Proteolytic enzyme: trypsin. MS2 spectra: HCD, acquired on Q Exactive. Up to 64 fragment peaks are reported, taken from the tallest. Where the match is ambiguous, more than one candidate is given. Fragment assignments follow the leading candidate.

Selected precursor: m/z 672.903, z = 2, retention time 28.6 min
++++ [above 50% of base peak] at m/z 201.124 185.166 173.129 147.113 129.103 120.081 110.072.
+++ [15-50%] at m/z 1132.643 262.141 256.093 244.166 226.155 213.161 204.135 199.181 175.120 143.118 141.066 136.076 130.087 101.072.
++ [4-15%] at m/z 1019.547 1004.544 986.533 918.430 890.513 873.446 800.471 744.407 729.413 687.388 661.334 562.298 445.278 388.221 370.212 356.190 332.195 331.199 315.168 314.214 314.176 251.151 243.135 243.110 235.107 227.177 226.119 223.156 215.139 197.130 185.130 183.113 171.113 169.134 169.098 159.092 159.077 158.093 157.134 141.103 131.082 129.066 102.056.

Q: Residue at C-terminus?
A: It is lysine (K).

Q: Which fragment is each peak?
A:
mz,ion
102.056,immonium E
129.103,y1-H2O
130.087,y1-NH3
136.076,immonium Y
147.113,y1
185.166,a2
213.161,b2
262.141,y2
562.298,LEYR internal
890.513,y7
1019.547,y8
1132.643,y9

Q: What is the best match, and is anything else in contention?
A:
1. VILEYRPVIDK, 98%

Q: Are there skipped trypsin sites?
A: None were missed.

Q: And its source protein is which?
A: Succinate dehydrogenase [ubiquinone] flavoprotein subunit, mitochondrial (SDHA, H0VDG4, Cavia porcellus), residues 625 to 635.

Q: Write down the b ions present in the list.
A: b2.

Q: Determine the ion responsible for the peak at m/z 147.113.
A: m/z 147.113 corresponds to y1, i.e. the last residue (K), charge 1+.